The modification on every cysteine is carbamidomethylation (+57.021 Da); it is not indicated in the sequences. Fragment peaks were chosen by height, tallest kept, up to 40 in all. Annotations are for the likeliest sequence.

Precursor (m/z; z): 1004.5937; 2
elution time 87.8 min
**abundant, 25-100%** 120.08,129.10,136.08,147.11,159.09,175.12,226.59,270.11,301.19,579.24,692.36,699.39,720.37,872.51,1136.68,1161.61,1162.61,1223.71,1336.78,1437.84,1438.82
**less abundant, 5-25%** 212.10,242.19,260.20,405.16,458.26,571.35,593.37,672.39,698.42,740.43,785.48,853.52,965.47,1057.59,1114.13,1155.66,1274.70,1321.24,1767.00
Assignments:
immonium F 120.08
y1-H2O 129.10
immonium Y 136.08
y1 147.11
b2 242.19
y2 260.20
b4 458.26
b5 571.35
y5 593.37
b6 672.39
y6 740.43
b7 785.48
y7 853.52
b8 872.51
y10 1136.68
b11 1155.66
y11 1223.71
y12 1336.78
y13 1437.84
y16 1767.00
Potential peptides:
#1 KITN[Deamidated]LTLSPSVIFGYLLK	fairly confident
Mods: deamidation on N4; Formula: C96H158N20O26; Monoisotopic mass: 2007.1656 Da; Explained intensity: 59%; Cleavages seen: 11 of 17; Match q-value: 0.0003

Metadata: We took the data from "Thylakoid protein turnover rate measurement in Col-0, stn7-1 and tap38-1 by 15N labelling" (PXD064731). The sample analysed here came from Arabidopsis thaliana. Sample details: strain: Col-0; genotype: wild type; treatment: 15N metabolic labelling. Protease: trypsin. The mass spectrometer used was Orbitrap Exploris 240, with HCD as the fragmentation method.